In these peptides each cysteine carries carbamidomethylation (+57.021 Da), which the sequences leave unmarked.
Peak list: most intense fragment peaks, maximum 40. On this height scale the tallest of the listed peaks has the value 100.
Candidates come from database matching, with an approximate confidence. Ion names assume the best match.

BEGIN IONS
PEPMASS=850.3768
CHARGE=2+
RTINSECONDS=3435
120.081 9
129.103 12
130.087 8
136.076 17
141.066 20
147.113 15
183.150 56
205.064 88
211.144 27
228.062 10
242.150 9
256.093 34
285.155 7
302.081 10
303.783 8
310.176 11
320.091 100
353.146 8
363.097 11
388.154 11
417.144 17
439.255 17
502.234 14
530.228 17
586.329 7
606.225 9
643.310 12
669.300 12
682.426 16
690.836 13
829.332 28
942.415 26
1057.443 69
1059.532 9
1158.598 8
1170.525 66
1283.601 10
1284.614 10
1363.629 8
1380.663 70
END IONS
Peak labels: y1-18 (129.103) | y1-17 (130.087) | imm(Y) (136.076) | b2-64 (141.066) | y1 (147.113) | PI-28 internal (183.150) | b2 (205.064) | PI internal (211.144) | b3-64 (256.093) | b3-18 (302.081) | y2 (310.176) | b3 (320.091) | b4-64 (353.146) | b4 (417.144) | DPII internal (439.255) | a5 (502.234) | b5 (530.228) | b6 (643.310) | y5 (669.300) | y11^2 (690.836) | y6 (829.332) | y7 (942.415) | y8 (1057.443) | y9 (1170.525) | y10 (1283.601) | y10 isotope (1284.614) | y11-17 (1363.629) | y11 (1380.663)
Candidate peptides:
1. M[Oxidation]GDPIIDLCNNMYK [0.99]
Mods: oxidation on M1
Formula: C71H114N18O24S3
Calculated mass: 1698.7416 Da
Precursor error: -1.5 ppm
Bonds covered: 10 of 13
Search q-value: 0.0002
Source protein: beta-N-acetylhexosaminidase (LOC116300351, A0A6P8IF06)
Residues: 692-705
Measured neutral mass: 1698.739 Da
Stretches of unproven order: M1-G2, N10-M12

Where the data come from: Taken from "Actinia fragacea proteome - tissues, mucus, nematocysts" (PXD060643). Organism: Actinia fragacea. The sample: extract: SDT buffer protein extract, trypsin digest. Peptides were produced with trypsin as the protease. MS/MS on Q Exactive HF, fragmentation by HCD.